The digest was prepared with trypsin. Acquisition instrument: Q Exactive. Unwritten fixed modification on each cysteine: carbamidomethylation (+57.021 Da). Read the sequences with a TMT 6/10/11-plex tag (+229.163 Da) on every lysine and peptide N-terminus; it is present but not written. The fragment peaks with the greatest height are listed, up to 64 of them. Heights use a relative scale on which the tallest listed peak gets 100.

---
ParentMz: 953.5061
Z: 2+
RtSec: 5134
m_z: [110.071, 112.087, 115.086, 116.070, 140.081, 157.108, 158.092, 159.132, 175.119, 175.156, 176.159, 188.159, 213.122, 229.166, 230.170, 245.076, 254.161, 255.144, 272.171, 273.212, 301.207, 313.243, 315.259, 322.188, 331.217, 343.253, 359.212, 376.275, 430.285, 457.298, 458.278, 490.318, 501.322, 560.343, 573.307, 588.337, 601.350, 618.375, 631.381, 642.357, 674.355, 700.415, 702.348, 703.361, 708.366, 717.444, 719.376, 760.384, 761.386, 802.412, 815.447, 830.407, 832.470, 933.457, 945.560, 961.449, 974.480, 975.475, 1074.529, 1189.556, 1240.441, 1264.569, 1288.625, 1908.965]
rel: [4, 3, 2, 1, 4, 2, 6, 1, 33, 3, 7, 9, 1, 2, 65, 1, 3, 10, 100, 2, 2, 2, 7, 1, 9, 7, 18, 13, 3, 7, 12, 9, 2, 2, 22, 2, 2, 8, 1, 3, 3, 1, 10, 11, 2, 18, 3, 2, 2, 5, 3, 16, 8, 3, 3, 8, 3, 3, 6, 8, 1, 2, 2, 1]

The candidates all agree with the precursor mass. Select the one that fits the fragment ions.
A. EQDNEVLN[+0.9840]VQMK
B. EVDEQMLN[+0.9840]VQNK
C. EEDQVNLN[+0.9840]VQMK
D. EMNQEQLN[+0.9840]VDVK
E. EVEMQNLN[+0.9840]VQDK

B, EVDEQMLN[+0.9840]VQNK. Matched fragment ions of the b and y series: 2 for A, 15 for B, 4 for C, 2 for D and 3 for E.

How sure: 99%
Peak annotations: 230.170 = cleaved tag, 331.217 = a1, 359.212 = b1, 376.275 = y1, 430.285 = a2, 458.278 = b2, 490.318 = y2, 573.307 = b3, 601.350 = y3-NH3, 618.375 = y3, 674.355 = a4, 700.415 = y4-NH3, 702.348 = b4, 717.444 = y4, 802.412 = a5, 815.447 = y5-NH3, 830.407 = b5, 832.470 = y5, 933.457 = a6, 945.560 = y6, 961.449 = b6, 1074.529 = b7, 1189.556 = b8, 1288.625 = b9